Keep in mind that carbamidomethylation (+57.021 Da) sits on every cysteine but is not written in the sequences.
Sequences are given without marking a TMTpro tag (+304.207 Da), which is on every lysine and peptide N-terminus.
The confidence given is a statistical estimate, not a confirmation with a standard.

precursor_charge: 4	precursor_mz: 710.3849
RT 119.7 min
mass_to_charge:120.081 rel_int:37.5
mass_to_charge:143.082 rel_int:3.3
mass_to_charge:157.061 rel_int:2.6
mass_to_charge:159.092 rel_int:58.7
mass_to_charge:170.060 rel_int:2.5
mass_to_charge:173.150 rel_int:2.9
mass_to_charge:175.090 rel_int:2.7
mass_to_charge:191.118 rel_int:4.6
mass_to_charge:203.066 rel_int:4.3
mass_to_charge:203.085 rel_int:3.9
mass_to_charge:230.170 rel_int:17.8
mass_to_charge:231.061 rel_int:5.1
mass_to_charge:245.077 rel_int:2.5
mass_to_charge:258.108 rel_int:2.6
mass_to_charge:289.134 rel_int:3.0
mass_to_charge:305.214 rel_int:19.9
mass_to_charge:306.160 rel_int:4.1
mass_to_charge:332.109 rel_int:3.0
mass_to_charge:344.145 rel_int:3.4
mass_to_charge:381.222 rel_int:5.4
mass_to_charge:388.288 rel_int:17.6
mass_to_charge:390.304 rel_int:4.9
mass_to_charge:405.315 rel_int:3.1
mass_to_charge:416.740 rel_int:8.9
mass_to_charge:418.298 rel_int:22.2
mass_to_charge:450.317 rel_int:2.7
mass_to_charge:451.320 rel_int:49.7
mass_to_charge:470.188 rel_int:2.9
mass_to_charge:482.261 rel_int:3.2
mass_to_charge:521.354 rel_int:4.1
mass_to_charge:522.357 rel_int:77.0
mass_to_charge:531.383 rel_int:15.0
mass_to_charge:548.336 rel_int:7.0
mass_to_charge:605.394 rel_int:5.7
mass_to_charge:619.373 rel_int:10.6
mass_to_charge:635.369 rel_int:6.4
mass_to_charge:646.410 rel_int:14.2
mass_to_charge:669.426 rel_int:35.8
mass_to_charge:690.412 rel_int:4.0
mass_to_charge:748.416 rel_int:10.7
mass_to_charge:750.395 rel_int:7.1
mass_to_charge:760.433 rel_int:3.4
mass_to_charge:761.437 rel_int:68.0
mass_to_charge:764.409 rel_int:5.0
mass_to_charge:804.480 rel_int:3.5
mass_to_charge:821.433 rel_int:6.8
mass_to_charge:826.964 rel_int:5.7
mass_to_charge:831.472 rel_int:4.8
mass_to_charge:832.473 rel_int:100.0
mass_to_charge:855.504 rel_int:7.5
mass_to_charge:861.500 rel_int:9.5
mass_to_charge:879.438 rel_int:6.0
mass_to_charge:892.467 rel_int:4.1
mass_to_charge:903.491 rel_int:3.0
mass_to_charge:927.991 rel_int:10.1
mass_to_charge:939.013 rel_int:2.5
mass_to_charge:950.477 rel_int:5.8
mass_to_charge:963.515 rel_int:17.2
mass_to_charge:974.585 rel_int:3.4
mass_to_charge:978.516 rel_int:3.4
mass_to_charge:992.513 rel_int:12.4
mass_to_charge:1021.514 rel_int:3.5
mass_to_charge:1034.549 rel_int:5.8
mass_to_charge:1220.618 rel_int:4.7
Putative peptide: LLDDAMAADKSDEWFAK (prob. 0.99)
Formula: C109[13C]21H203N23[15N]6O38S
Precursor mass error: +0.5 ppm
Bonds covered: 14 of 16
Source protein: Glyoxalase domain-containing protein 4 (GLOD4, Q9HC38)
Location: 289-305
Organism: Homo sapiens
Residues the ladder does not order: A8-D9, S11-D12
Labelled peaks: immonium F at 120.081 | internal AA at 143.082 | immonium W at 159.092 | internal AM-CO at 175.090 | internal SD at 203.066 | internal AM at 203.085 | internal DD at 231.061 | internal DE at 245.077 | internal AAD at 258.108 | tag ion at 305.214 | internal SDE at 332.109 | internal LDD at 344.145 | a1 at 390.304 | b1 at 418.298 | y1 at 451.320 | y2 at 522.357 | b2 at 531.383 | internal DK at 548.336 | internal ADK at 619.373 | internal DKS at 635.369 | b3 at 646.410 | y3 at 669.426 | internal AADK at 690.412 | internal DKSD at 750.395 | b4 at 761.437 | internal KSDE at 764.409 | a5 at 804.480 | b10++ at 826.964 | b5 at 832.473 | y4 at 855.504 | b12++ at 927.991 | b6 at 963.515 | b13++ at 992.513 | b7 at 1034.549 | b9 at 1220.618

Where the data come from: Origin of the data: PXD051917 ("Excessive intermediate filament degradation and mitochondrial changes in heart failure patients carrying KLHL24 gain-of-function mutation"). This sample is of Homo sapiens origin. The study asks how a gain-of-function mutation in the ubiquitin ligase adaptor KLHL24 causes heart failure. It compares patient-derived induced pluripotent stem cell cardiomyocytes carrying the mutation with gene-repaired isogenic controls by TMT proteomics, and patient left ventricle tissue with control tissue by label-free proteomics. Digestion of the proteins employed trypsin. Peptides were fragmented with HCD and the spectra were recorded on Orbitrap Exploris 480.